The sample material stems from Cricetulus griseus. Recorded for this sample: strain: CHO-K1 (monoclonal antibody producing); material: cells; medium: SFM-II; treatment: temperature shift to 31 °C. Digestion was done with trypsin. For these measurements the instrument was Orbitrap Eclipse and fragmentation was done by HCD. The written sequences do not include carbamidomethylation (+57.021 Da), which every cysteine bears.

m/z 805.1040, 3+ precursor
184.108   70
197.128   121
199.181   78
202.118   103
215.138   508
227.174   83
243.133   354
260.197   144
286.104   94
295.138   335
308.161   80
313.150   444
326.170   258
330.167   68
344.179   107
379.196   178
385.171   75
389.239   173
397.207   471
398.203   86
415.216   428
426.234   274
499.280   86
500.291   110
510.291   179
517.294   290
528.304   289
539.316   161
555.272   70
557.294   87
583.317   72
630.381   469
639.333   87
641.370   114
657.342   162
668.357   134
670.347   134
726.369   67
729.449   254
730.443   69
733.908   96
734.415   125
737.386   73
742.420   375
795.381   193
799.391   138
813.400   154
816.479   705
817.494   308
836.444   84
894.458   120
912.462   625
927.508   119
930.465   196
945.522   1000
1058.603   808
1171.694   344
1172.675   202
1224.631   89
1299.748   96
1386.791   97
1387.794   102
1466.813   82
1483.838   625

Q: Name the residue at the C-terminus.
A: The residue is lysine (K).

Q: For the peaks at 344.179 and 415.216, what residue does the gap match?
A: The interval measures 71.037 and matches alanine (A), residue mass 71.037.

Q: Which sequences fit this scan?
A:
1) EITAIESSVPSQLLESVLQELK [99%]

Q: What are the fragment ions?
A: {"VP internal": 197.128, "LL-28 internal": 199.181, "a2": 215.138, "LL internal": 227.174, "b2": 243.133, "y2": 260.197, "PSQ-18 internal": 295.138, "PSQ internal": 313.150, "b3-18": 326.170, "IES internal": 330.167, "b3": 344.179, "y3": 389.239, "b4-18": 397.207, "b4": 415.216, "PSQL internal": 426.234, "y4-18": 499.280, "b5-18": 510.291, "y4": 517.294, "b5": 528.304, "PSQLL internal": 539.316, "y5": 630.381, "b6-18": 639.333, "y11-18^2+": 641.370, "b6": 657.342, "PSQLLE internal": 668.357, "b7-18": 726.369, "y6": 729.449, "y13-17^2+": 733.908, "y13-17^2+ isotope": 734.415, "y13^2+": 742.420, "b8-18": 813.400, "y7": 816.479, "b9-18": 912.462, "y8-18": 927.508, "b9": 930.465, "y8": 945.522, "y9": 1058.603, "y10": 1171.694, "y11": 1299.748, "y12": 1386.791, "y12 isotope": 1387.794, "y13-17": 1466.813, "y13": 1483.838}

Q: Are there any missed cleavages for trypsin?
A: Missed sites: 0.

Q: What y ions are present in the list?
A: y2, y3, y4, y5, y6, y7, y8, y9, y10, y11, y12 and y13.

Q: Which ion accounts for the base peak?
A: The identity of the m/z 945.522 peak is y8: the last 8 residues (ESVLQELK), charge 1+.